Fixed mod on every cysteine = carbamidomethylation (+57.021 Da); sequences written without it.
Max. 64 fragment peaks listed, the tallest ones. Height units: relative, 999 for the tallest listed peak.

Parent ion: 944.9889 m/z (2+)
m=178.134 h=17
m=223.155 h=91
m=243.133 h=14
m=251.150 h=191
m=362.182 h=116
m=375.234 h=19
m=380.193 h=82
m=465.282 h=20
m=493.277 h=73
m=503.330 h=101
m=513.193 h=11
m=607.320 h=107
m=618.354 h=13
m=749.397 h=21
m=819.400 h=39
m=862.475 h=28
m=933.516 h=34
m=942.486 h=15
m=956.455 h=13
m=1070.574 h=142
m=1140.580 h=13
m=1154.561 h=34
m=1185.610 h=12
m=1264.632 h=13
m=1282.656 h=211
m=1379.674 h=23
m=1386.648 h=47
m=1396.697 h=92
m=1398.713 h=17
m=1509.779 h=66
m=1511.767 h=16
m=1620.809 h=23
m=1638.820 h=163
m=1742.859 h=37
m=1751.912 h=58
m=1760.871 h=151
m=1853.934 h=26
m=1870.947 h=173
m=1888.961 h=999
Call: HLEINPDHAIMDSLRK
Probability correct: 0.99
PTMs: none | Elemental formula: C81H133N25O25S | Precursor mass error: +0.4 ppm | Explained intensity: 86% | Bonds covered: 13 of 15 | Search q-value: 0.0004 | Source protein: Histidine kinase/HSP90-like ATPase domain-containing protein (NEMVEDRAFT_v1g178640, A7RJ66) | Position in protein: 627-642 | Observed mass: 1887.963 Da | Residues the ladder does not order: S13-R15
What each peak is:
* 223.155 = a2
* 243.133 = internal LE
* 251.150 = b2
* 362.182 = b3-H2O
* 380.193 = b3
* 465.282 = a4
* 493.277 = b4
* 503.330 = y4
* 607.320 = b5
* 618.354 = y5
* 749.397 = y6
* 819.400 = b7
* 862.475 = y7
* 933.516 = y8
* 956.455 = b8
* 1070.574 = y9
* 1140.580 = b10
* 1185.610 = y10
* 1264.632 = y11-H2O
* 1282.656 = y11
* 1379.674 = y12-NH3
* 1386.648 = b12
* 1396.697 = y12
* 1509.779 = y13
* 1620.809 = y14-H2O
* 1638.820 = y14
* 1742.859 = b15
* 1751.912 = y15
* 1888.961 = p

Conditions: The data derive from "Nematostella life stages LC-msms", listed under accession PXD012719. Sample from Nematostella vectensis. Proteolysis was carried out with trypsin. The instrument in this experiment was Q Exactive. Fragment m/z values are singly charged equivalents where a charge could be assigned, and as recorded otherwise.